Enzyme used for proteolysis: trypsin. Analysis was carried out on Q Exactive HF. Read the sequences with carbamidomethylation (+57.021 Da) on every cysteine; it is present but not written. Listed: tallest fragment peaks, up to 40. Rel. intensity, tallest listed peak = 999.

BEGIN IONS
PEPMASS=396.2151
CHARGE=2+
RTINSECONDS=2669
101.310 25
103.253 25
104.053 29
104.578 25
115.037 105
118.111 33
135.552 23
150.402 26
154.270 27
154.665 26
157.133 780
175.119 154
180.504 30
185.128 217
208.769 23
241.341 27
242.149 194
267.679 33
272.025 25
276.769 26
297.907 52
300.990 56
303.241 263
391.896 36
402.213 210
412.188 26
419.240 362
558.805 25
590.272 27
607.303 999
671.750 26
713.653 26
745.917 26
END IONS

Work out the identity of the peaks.
175.12 = y1+, 419.24 = y3+, 607.30 = y5+, 185.13 = b2+, 242.15 = b3+, 402.21 = y3-NH3+, 590.27 = y5-NH3+, 157.13 = a2+, 104.05 = imm M

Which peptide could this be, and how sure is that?
ALGMPFR (fairly confident, 85%)